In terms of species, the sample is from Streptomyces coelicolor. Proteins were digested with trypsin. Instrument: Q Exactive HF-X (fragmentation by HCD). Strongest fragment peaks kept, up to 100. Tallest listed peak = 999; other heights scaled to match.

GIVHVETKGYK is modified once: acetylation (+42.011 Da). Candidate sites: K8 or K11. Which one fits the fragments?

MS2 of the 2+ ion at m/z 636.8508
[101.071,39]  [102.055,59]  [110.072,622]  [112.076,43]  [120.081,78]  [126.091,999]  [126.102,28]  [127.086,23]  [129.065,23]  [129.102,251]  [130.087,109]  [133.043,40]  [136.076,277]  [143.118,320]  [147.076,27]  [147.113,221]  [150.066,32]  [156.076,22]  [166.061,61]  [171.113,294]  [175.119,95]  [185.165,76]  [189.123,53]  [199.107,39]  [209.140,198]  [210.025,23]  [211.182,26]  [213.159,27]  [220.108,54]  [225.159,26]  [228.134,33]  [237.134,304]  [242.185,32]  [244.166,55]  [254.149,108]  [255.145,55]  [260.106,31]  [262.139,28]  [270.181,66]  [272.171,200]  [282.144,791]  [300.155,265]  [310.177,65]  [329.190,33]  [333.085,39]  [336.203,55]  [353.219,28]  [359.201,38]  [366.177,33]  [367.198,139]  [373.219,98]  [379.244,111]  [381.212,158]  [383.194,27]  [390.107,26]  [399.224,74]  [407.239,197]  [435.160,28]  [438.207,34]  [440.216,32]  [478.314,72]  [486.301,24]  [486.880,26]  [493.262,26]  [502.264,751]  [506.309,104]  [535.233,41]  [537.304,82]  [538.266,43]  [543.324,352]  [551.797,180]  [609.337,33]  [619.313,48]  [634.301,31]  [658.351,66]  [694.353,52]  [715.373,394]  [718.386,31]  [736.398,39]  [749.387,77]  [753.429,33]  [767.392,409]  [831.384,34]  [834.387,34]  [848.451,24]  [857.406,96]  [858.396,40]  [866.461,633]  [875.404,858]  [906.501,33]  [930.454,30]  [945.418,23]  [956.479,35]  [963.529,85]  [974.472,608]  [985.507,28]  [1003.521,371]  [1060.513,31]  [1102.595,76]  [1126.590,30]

The signal assigned to y1 at 147.113, y3 at 367.198 and b9 at 963.529 is compatible with K8 and not with K11. The modification resides on K8; written in full, GIVHVETK[+42.0106]GYK.

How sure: confident
Peaks accounted for:
- immonium K(ac)-17, 126.091
- y8^2, 502.264
- y7, 866.461
- immonium H, 110.072
- y6, 767.392
- y8, 1003.521
- a2, 143.118
- b2, 171.113
- immonium Y, 136.076
- y1-18, 129.102
- y1, 147.113
- b4, 407.239
- y9^2, 551.797
- y3, 367.198
- a4, 379.244
- y1-17, 130.087
- b5, 506.309
- b9, 963.529
- y4, 537.304
- y6-18, 749.387
- y9, 1102.595
- a5, 478.314
- b3, 270.181
- y2, 310.177
- immonium E, 102.055
- int. VHV, 336.203
- b7, 736.398
- int. HVE, 366.177
- b8, 906.501
- a3, 242.185
- b7-18, 718.386
- b10, 1126.590
- y8-18, 985.507
- y8-18^2, 493.262
- y7-18, 848.451